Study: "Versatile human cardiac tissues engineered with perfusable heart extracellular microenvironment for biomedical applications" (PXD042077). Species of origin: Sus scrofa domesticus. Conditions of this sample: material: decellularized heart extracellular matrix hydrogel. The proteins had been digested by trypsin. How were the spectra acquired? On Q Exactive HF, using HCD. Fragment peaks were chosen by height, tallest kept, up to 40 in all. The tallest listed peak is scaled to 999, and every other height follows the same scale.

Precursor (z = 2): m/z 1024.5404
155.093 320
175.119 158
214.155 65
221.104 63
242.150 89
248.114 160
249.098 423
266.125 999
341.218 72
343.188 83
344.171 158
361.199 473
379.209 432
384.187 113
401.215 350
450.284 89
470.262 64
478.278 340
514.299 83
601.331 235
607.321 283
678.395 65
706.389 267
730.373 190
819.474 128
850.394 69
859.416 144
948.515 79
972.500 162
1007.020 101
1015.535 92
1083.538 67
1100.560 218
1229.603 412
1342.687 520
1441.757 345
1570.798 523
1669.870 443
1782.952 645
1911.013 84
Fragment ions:
175.119: y1 +R
401.215: y3 +PE
514.299: y4 +L
601.331: y5 +S
730.373: y6 +E
859.416: y7 +E
972.500: y8 +L
1100.560: y9 +Q
1229.603: y10 +E
1342.687: y11 +I
1441.757: y12 +V
1570.798: y13 +E
1669.870: y14 +V
1782.952: y15 +L
1911.013: y16 +Q
266.125: b2 +HQ
379.209: b3 +L
478.278: b4 +V
607.321: b5 +E
706.389: b6 +V
819.474: b7 +I
948.515: b8 +E
384.187: y3-NH3
1083.538: y9-NH3
248.114: b2-H2O
249.098: b2-NH3
361.199: b3-H2O
450.284: a4
678.395: a6
1015.535: precursor-H2O++
214.155: int. QL-CO
242.150: int. QL
341.218: int. QLV
470.262: int. QLVE
Sequences that fit:
1. HQLVEVIEQLEESLPER [high]
Chemical formula: C89H146N24O31
Calculated monoisotopic mass: 2047.0586 Da
Mass error: +3.7 ppm
Share of listed intensity explained: 92%
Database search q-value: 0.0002
Neutral mass: 2047.066 Da
Order not shown by the fragments: P15-E16